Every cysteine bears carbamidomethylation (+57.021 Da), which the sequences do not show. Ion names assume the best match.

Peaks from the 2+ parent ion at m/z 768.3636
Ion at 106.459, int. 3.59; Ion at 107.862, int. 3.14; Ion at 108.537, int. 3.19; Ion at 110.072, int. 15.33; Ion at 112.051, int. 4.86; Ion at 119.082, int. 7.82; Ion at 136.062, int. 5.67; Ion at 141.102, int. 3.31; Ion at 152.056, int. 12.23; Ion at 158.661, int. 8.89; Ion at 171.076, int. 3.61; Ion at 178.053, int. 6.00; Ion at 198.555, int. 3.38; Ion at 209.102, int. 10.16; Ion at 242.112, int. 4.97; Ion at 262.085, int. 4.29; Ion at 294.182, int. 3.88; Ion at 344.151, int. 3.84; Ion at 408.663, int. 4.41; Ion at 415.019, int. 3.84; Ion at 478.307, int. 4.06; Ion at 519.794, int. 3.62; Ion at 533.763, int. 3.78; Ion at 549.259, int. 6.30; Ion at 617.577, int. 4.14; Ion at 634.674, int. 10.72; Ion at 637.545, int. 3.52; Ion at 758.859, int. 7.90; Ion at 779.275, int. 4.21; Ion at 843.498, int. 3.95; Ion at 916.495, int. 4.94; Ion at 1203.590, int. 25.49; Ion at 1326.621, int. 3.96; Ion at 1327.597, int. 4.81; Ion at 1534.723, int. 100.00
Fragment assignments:
m/z 549.259: y5
m/z 1203.590: y11
m/z 262.085: b2
Best match: TCAPAMEIISDTAR (60%)

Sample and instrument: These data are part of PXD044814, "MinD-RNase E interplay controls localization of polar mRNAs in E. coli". The sample derives from Escherichia coli. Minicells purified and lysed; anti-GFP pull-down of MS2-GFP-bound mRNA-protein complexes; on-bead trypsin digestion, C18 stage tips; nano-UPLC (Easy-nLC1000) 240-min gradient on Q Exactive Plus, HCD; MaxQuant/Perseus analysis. The sample: strain: chi1488 (minicell-producing); material: minicells (cell poles); extract: anti-GFP pull-down of MS2-GFP-bound RNA, on-bead tryptic digest. Proteolysis was carried out with trypsin. Instrument used: Q Exactive Plus. Fragment m/z values are singly charged equivalents where a charge could be assigned, and as recorded otherwise.